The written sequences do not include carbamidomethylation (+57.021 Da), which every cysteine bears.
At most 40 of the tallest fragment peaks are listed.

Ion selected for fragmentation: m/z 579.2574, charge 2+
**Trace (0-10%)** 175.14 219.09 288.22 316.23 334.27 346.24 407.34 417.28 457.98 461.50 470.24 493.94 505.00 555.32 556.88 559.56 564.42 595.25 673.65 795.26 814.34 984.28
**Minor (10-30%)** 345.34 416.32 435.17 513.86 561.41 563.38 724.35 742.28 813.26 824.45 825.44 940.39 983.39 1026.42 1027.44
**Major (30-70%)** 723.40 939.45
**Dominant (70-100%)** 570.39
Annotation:
175.14 y1
219.09 b2
288.22 y2
316.23 b3-H2O
334.27 b3
345.34 y3
416.32 y4
417.28 y4 M+1
435.17 b4
470.24 y8++
513.86 y9++
563.38 y5
564.42 y5 M+1
570.39 parent-H2O++
595.25 b5
723.40 y6
724.35 y6 M+1
742.28 b6
795.26 b7-H2O
813.26 b7
814.34 b7 M+1
824.45 y7
825.44 y7 M+1
939.45 y8
940.39 y8 M+1
983.39 b9
984.28 b9 M+1
1026.42 y9
1027.44 y9 M+1
Suggested sequence: MSDTCFAGIR
Assignment confidence: high
Calculated monoisotopic mass: 1156.5005 Da | Matched intensity: 89% | Bonds covered: 9 of 9 | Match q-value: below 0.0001 | Source protein: CUB domain-containing protein (CGI_10018548, K1QZK9) | Residues: 179-188 | Taxon: Magallana gigas | Measured neutral mass: 1156.500 Da | Residues the ladder does not order: none

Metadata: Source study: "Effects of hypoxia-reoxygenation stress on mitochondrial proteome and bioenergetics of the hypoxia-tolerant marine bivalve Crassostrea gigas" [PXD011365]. Organism(s): Magallana gigas. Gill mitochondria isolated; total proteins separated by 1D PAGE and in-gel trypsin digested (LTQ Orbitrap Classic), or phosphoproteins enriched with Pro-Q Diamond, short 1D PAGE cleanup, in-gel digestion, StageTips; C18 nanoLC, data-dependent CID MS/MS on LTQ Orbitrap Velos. The protease used was trypsin. Fragment masses are of low resolution, good to about 0.5 m/z.